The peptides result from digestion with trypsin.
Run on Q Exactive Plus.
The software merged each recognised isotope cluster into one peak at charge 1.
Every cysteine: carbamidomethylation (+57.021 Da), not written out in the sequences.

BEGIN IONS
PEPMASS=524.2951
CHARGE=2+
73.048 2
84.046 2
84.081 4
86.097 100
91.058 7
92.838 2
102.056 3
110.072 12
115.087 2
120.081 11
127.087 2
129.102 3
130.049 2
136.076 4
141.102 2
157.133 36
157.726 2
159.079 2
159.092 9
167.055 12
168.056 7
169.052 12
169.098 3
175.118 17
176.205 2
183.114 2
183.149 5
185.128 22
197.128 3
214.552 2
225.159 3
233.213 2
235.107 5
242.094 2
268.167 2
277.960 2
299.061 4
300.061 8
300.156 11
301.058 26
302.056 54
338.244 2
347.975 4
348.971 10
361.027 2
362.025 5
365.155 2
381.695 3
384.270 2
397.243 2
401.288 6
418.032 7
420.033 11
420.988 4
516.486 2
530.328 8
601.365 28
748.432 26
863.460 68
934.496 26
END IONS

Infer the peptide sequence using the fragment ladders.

A neutral mass of 1046.576 Da follows from the precursor at m/z 524.2951 with charge 2+.

From a start of water plus a proton (19.018), the y ions read from the C-terminal end:
y1 175.118: +156.100 = R
y3 401.288: +226.170 = tentatively L/I + L/I
y4 530.328: +129.040 = E
y5 601.365: +71.037 = A
y6 748.432: +147.067 = F
y7 863.460: +115.028 = D
y8 934.496: +71.036 = A
Gap from the last y ion to MH+: 113.09 = L/I

b-ion ladder, read starting at the N-terminus, from a single proton (1.007):
b2 185.128: +184.121 = a gap (could be A + L/I, in either order)
b3 300.156: +115.028 = D

What the steps support is LADFAE(226.170 Da)R; they leave the rest open. Any L could be I.

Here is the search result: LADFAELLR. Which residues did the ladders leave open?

The gap of 226.170 is LL, calculated 226.168.
Calculated mass 1046.576 Da; observed 1046.576 Da.

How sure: high, 99%
Explained peaks: 84.046 E-18 immonium, 86.097 L/I immonium, 102.056 E immonium, 120.081 F immonium, 157.133 a2, 175.118 y1, 185.128 b2, 300.156 b3, 401.288 y3, 530.328 y4, 601.365 y5, 748.432 y6, 863.460 y7, 934.496 y8